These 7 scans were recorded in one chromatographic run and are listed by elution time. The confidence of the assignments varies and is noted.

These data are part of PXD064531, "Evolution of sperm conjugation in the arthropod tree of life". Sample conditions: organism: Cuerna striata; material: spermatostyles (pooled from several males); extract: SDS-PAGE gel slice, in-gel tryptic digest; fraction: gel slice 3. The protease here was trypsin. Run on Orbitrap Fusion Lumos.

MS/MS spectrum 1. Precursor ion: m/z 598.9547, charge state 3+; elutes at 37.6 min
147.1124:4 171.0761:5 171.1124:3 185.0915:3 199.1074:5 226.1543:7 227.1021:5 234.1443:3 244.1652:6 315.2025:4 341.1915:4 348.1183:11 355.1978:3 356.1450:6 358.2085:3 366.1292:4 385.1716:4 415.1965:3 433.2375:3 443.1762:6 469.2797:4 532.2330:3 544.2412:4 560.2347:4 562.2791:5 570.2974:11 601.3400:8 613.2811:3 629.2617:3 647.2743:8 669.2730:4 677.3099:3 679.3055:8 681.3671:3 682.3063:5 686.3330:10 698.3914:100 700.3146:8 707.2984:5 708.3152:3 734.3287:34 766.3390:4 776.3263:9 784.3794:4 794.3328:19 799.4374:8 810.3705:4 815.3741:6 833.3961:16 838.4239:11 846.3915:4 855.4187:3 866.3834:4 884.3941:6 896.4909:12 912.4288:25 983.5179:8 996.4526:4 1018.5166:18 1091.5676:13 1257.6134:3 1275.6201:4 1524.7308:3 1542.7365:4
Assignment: unknown
Observed mass: 1793.842 Da
Part of the spectrum fits: KEPEESPSPESPEEPK (3+, m/z 599.28): 147.1124 y1, 244.1652 y2, 355.1978 b3, 613.2811 b5, 686.3330 y6, 700.3146 b6, 815.3741 y7, 884.3941 b8, 912.4288 y8

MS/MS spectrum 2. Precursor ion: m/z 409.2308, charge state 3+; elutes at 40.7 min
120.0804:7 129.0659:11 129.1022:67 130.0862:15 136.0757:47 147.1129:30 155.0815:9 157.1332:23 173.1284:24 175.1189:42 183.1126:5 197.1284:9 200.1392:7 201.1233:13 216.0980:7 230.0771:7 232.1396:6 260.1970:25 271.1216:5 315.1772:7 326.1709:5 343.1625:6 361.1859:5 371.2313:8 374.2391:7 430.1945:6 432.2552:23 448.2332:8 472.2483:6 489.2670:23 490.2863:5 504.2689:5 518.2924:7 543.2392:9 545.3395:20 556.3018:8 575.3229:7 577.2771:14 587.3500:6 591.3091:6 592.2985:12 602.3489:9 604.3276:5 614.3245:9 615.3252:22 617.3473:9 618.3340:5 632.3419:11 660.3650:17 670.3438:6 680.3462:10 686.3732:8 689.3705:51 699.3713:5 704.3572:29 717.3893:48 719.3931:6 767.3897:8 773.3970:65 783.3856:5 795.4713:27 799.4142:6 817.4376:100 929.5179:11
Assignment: QAPPLDKTDLK, 0.65
Observed mass: 1224.671 Da
Interpreted peaks: 129.1022 y1-H2O, 130.0862 y1-NH3, 147.1129 y1, 260.1970 y2, 587.3500 y5-NH3, 719.3931 y6, 929.5179 y8
Likely interfering peptide: GASLDNIK (2+, m/z 409.22): 129.0659 b2, 216.0980 b3, 374.2391 y3, 489.2670 y4, 602.3489 y5

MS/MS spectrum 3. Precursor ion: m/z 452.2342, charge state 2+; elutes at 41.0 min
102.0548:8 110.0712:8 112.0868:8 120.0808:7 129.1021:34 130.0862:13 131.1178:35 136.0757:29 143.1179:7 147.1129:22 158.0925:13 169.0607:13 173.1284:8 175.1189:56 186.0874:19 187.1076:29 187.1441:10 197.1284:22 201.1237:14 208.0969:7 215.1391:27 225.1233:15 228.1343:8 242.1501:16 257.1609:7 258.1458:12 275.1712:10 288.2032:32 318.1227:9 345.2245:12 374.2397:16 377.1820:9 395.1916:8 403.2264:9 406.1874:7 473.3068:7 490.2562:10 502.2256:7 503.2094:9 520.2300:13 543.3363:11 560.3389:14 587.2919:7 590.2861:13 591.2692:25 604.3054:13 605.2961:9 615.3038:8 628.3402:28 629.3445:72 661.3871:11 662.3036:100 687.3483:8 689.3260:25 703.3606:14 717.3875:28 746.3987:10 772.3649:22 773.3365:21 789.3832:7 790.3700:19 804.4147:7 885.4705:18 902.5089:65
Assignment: unknown
Observed mass: 902.454 Da

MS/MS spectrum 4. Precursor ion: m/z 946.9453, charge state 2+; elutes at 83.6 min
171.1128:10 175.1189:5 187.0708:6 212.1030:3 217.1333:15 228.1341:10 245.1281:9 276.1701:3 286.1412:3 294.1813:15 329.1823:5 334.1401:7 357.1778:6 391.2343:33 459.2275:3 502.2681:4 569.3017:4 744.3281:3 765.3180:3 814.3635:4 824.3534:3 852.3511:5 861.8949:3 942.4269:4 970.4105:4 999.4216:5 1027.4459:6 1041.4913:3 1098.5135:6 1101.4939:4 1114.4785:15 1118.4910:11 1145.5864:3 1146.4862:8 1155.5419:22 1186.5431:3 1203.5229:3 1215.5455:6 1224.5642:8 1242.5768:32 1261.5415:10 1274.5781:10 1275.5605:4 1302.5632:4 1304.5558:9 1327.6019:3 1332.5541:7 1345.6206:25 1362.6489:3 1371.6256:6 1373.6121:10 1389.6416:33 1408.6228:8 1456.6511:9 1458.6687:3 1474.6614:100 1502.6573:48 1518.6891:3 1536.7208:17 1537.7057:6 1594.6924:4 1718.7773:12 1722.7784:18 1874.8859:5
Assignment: unassigned
Observed mass: 1891.876 Da

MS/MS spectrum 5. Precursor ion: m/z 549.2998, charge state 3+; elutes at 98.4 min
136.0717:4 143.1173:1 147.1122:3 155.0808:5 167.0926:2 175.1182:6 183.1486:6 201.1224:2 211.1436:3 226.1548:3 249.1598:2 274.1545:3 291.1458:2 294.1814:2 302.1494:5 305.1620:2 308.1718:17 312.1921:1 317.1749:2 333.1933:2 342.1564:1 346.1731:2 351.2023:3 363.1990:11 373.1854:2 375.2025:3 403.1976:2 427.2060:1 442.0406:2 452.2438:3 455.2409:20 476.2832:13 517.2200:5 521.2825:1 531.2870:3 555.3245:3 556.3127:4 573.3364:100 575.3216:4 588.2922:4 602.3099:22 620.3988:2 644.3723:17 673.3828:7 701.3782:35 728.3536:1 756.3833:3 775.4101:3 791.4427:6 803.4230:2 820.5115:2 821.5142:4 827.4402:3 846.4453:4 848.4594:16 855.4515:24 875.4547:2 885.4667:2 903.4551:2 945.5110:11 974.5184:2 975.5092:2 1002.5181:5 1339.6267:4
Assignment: none found
Observed mass: 1644.878 Da

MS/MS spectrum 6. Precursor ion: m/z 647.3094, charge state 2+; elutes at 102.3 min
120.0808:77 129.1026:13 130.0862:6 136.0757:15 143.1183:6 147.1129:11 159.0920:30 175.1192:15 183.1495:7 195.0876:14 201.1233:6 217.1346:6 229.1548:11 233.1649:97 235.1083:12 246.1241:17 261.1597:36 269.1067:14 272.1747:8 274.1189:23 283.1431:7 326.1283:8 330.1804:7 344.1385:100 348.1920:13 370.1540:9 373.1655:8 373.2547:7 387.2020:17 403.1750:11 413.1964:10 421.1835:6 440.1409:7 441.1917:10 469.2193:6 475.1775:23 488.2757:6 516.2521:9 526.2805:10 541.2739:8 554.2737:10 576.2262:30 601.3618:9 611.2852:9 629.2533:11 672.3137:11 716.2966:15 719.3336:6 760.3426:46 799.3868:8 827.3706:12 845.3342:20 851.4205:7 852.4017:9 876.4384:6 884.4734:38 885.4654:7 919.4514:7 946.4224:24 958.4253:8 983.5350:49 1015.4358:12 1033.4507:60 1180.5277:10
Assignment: unassigned
Observed mass: 1292.604 Da

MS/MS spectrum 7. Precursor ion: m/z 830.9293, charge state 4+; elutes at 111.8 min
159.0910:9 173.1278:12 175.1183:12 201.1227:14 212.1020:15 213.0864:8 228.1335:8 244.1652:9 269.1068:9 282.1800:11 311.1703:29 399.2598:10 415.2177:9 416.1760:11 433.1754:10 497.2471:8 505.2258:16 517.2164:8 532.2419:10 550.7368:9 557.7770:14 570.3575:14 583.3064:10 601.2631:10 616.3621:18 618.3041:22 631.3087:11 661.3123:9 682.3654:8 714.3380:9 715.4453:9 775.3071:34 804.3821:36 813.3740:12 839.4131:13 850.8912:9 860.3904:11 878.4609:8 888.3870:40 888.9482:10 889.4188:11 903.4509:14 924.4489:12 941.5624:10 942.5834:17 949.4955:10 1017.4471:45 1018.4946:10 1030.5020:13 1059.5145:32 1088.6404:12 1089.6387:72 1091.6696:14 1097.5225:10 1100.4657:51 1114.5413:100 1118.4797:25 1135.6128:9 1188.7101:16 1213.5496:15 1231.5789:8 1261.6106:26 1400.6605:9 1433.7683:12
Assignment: not identified
Observed mass: 3319.688 Da